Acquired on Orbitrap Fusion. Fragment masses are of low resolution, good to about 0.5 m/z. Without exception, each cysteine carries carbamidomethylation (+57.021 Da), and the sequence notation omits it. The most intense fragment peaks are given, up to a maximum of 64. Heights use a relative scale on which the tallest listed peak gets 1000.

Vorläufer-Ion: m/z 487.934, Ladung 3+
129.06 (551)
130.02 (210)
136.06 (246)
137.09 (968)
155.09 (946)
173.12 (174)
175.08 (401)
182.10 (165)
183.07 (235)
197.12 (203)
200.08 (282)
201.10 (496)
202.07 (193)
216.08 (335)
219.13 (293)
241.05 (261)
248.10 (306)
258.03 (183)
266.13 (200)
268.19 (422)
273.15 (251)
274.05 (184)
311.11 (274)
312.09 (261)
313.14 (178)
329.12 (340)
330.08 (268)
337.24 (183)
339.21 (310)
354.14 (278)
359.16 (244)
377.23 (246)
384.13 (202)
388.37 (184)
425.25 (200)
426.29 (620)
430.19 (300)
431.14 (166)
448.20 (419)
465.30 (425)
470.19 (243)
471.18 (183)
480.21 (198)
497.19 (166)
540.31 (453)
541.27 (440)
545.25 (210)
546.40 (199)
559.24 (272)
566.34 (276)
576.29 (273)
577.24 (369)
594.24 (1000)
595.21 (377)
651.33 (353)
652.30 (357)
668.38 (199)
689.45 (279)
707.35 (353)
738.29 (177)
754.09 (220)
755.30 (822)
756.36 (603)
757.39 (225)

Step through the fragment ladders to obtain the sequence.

The precursor at m/z 487.934, charge 3+, has a neutral mass of 1460.780 Da.

y ladder, starting at 19.018 for water plus a proton, read from the C-terminus:
y(n) 155.09: +136.07 = residues left unassigned
y(n) 268.19: +113.10 = L/I
y(n) 339.21: +71.02 = A
y(n) 426.29: +87.08 = S
y(n) 540.31: +114.02 = N
y(n) 668.38: +128.07 = K/Q
y(n) 755.30: +86.92 = S
What remains between the final y ion and the whole peptide (MH+)? 706.49 = residues left unassigned

b fragments, read from the N-terminus, starting with one proton (1.007):
b2 266.13: +265.12 = a gap, perhaps H + K/Q
b3 337.24: +71.11 = A
b4 465.30: +128.06 = K/Q
b5 594.24: +128.94 = E
b6 707.35: +113.11 = L/I

What the steps support is [265.12 Da]A(K/Q)ELS(K/Q)NSAL[136.07 Da]; they leave the rest open. Read L as L or I.

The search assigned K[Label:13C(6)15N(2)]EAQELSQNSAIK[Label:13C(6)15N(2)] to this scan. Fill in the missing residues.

K[Label:13C(6)15N(2)]E weighs 265.152, for the gap of 265.12.
K[Label:13C(6)15N(2)] weighs 136.109, for the gap of 136.07.
Calculated mass 1460.781 Da; observed 1460.780 Da.

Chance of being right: 99%
Explained peaks:
594.24,b5
137.09,y1-H2O
155.09,y1
755.30,y7
426.29,y4
540.31,y5
465.30,b4
268.19,y2
595.21,b5 iso1
707.35,b6
339.21,y3
248.10,b2-H2O
354.14,b6(2+)
576.29,b5-H2O
266.13,b2
668.38,y6
337.24,b3